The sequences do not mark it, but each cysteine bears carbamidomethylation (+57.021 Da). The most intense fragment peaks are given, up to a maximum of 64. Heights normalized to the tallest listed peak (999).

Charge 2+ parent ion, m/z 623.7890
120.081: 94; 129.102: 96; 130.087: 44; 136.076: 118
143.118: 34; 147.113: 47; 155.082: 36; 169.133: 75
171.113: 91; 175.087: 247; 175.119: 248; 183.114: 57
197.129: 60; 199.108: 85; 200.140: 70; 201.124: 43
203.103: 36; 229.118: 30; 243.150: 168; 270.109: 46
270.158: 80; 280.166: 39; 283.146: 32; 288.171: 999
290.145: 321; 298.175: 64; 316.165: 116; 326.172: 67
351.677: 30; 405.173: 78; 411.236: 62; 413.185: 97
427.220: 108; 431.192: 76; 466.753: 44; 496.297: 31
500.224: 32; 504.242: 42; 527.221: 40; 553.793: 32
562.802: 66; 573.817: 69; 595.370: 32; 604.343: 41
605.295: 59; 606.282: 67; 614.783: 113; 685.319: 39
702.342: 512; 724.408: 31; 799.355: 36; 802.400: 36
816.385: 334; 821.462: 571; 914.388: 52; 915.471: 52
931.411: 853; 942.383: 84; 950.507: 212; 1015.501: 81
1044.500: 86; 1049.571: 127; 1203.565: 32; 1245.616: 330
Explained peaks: 175.119 [y(1)], 290.145 [y(2)], 405.173 [y(3)], 504.242 [y(4)], 605.295 [y(5)], 702.342 [y(6)], 351.677 [y(6) 2+], 816.385 [y(7)], 931.411 [y(8)], 1044.500 [y(9)], 316.165 [b(2)], 431.192 [b(3)], 685.319 [y(6)-NH3], 799.355 [y(7)-NH3], 914.388 [y(8)-NH3], 413.185 [b(3)-H2O], 527.221 [b(4)-H2O], 175.087 [a(1)], 288.171 [a(2)], 614.783 [parent-H2O 2+], 171.113 [internal PT-CO], 183.114 [internal TV-H2O], 199.108 [internal PT], 201.124 [internal TV], 229.118 [internal ID], 280.166 [internal PTV-H2O], 298.175 [internal PTV]
Likeliest peptide: W(+15.99)IDNPTVDDR
Certainty: 90%
Modifications: oxidation on W1
Chemical formula: C53H79N15O20
Calculated mass: 1245.5626 Da
Precursor mass error: +0.7 ppm
Explained intensity: 60%
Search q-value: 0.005
Protein match: Vinculin (VCL, P18206)
Organism: Homo sapiens
Measured neutral mass: 1245.563 Da
Stretches of unproven order: none

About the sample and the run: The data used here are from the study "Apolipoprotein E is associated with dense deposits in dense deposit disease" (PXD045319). Biological source: Homo sapiens. FFPE kidney sections; glomeruli laser-microdissected, heat-extracted in Tris/zwittergent, reduced (TCEP), alkylated, trypsin/LysC digested; nanoLC C18 80-min gradient, DDA on Orbitrap Exploris 480 or Q Exactive HF. Enzymatic digestion was performed using trypsin.